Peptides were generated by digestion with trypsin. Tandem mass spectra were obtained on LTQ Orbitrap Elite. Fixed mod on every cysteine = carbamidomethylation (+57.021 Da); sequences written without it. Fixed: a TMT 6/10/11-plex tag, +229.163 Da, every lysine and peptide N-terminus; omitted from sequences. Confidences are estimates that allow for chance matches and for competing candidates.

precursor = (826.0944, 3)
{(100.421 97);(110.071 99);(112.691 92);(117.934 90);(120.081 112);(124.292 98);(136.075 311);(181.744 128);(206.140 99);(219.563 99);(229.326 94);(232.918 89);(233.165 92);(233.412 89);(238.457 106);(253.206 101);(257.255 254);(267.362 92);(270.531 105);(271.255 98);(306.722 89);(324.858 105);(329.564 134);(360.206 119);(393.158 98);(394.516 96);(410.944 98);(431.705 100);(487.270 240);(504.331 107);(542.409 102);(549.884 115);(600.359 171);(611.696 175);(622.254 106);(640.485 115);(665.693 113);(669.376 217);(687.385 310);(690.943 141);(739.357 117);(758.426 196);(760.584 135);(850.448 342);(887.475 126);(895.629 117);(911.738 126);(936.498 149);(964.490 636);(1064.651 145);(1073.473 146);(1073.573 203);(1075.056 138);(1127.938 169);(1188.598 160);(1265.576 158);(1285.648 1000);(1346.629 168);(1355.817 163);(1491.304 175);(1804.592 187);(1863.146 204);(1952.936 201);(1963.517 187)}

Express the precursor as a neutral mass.
2475.261 Da, i.e. (m/z − 1.00728) × 3.

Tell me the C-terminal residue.
Arginine, written R.

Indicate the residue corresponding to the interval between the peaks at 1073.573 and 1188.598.
The gap comes to 115.025. The residue that fits is aspartate (D), residue mass 115.027.

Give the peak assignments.
m/z 136.075: imm(Y)
m/z 487.270: b3
m/z 600.359: b4
m/z 669.376: b5-H2O
m/z 687.385: b5
m/z 758.426: y6
m/z 850.448: b6
m/z 887.475: y7
m/z 936.498: a7
m/z 964.490: b7
m/z 1073.573: y9
m/z 1188.598: y10
m/z 1285.648: y11

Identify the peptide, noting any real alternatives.
AADLSYNVQPDSVEGIWNLR (almost certain)

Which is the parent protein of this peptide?
Sulfite oxidase (MGAL_10B073929, A0A8B6CNQ4), residues 552 to 571.

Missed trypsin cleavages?
There are none.

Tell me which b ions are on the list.
b3, b4, b5, b6 and b7.

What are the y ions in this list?
y6, y7, y9, y10 and y11.